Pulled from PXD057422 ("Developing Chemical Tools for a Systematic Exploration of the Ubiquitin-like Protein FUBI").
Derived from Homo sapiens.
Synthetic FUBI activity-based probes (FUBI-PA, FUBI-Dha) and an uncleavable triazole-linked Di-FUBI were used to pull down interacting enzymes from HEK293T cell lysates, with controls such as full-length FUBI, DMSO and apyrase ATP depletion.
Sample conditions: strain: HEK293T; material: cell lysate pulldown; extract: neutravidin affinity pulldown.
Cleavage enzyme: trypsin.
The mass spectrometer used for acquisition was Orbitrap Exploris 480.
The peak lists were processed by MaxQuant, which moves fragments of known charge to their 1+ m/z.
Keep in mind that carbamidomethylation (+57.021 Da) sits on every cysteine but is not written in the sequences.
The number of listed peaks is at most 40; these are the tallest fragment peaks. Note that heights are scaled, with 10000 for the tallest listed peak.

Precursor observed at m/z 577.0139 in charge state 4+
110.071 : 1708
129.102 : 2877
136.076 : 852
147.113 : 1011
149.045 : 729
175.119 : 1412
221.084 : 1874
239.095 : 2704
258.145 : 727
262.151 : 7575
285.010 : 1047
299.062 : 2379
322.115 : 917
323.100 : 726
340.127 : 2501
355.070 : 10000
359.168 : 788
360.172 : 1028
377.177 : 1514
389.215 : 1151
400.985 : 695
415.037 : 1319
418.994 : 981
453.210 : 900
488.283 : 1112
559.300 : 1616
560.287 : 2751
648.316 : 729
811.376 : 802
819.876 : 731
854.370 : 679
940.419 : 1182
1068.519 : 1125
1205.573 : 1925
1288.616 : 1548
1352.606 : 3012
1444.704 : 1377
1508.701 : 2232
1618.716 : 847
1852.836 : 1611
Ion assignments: 147.113 y1 +K, 389.215 y3 +NQ, 488.283 y4 +V, 648.316 y5 +C, 811.376 y6 +Y, 940.419 y7 +E, 1068.519 y8 +K, 1205.573 y9 +H, 1352.606 y10 +M[Oxidation], 1508.701 y12 +GV, 1852.836 y15 +SQE, 340.127 b3 +SN[Deamidated]H, 453.210 b4 +I, 854.370 b8, 129.102 y1-H2O, 258.145 y2-NH3, 1288.616 y10-CH4SO, 1444.704 y12-CH4SO, 322.115 b3-H2O, 323.100 b3-NH3, 110.071 H immonium, 136.076 Y immonium
Ranking:
- SN[Deamidated]HISQEGVM[Oxidation]HKEYCVNQK (high)
PTMs: deamidation on N2 and oxidation on M10
Chemical formula: C95H149N29O34S2
Calculated mass: 2304.0263 Da
Precursor error: +0.1 ppm
Intensity explained: 43%
Bond coverage: 13 of 18
Protein match: Ubiquitin carboxyl-terminal hydrolase 16 (USP16, Q9Y5T5)
Protein positions: 495-513
Organism: Homo sapiens
Neutral mass: 2304.026 Da
Order not fixed by the main ion series: S1-H3, S5-E7, N17-Q18